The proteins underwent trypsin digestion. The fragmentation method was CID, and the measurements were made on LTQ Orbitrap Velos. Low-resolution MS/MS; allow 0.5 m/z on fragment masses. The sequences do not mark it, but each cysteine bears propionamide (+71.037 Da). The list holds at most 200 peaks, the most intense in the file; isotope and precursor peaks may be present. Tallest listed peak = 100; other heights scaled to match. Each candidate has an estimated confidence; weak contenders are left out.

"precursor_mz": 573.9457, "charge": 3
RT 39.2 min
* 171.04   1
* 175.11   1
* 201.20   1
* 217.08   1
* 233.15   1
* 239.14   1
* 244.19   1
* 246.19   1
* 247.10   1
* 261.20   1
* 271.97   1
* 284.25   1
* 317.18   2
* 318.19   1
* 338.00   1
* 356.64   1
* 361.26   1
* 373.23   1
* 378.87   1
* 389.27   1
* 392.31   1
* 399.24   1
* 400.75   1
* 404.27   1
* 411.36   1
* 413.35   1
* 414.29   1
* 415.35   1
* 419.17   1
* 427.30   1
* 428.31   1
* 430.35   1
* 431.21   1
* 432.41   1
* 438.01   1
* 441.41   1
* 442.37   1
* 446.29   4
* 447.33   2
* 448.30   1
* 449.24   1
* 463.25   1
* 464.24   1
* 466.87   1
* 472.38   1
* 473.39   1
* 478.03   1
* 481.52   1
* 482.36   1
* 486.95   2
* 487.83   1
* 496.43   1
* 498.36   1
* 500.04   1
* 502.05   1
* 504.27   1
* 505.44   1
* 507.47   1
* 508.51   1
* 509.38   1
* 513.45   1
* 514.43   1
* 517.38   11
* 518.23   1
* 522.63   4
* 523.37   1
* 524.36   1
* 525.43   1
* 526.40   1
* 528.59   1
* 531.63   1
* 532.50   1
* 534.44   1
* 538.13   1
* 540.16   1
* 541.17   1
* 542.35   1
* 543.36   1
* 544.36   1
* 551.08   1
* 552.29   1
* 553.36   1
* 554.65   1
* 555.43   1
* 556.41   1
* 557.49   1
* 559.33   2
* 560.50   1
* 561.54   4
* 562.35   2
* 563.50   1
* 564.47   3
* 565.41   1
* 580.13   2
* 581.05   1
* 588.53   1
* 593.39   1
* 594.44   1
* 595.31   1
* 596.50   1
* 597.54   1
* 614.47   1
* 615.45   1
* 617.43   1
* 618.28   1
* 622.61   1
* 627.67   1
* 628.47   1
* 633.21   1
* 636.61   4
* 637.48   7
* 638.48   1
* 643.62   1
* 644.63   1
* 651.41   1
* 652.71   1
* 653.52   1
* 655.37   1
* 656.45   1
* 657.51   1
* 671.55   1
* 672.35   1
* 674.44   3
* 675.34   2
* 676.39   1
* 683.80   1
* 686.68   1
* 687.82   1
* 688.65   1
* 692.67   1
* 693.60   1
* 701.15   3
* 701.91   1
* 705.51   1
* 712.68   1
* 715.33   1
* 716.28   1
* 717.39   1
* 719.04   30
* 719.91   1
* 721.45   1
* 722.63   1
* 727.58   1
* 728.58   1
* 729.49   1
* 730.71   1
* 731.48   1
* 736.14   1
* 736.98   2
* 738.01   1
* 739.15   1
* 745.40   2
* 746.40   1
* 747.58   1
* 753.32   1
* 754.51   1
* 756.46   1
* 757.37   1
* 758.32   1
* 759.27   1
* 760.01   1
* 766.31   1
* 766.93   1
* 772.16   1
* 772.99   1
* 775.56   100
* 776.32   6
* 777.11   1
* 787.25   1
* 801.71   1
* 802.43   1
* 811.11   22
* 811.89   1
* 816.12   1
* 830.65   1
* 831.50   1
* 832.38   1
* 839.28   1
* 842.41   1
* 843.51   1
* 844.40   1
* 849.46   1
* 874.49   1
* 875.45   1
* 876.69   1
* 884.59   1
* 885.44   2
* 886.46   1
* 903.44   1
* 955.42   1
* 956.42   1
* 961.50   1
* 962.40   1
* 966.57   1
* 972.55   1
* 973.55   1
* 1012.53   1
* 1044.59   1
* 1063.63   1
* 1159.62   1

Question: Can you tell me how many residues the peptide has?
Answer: 14 residues long.

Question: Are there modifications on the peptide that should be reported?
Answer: Modifications to report: none.

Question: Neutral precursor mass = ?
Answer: It comes to 1718.815 Da, via (m/z − 1.00728) × 3.

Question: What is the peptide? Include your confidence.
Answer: VALYDYREDSPTYK - 99%

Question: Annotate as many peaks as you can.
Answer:
m/z 517.38: y12^3+
m/z 580.13: y9^2+
m/z 637.48: y10^2+
m/z 719.04: y11^2+
m/z 775.56: y12^2+
m/z 811.11: y13^2+